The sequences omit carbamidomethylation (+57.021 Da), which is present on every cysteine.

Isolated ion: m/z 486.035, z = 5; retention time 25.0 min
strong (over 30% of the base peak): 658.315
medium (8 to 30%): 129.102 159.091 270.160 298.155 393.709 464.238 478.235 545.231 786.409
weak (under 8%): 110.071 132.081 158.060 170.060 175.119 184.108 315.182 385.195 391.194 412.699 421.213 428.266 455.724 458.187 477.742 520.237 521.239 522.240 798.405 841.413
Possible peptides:
1. NDMNAAKGLDSNKNEVNHAIDR (60%)
Observed mass: 2425.139 Da
Ions assigned: 175.119 = y1+ | 841.413 = y15++ | 110.071 = immonium H

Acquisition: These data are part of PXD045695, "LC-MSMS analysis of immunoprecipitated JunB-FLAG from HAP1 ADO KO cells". Source organism: Homo sapiens. Sample details: strain: HAP1; material: cells; genotype: ADO knockout, transfected with JUNB-FLAG plasmid; health: chronic myelogenous leukemia derived cell line; treatment: non-targeting control siRNA; dose: 25 nM siRNA; medium: IMDM; extract: JUNB-FLAG immunoprecipitation (Flag-Trap), Arg-C digest. MS instrument: Orbitrap Eclipse | fragmentation: HCD.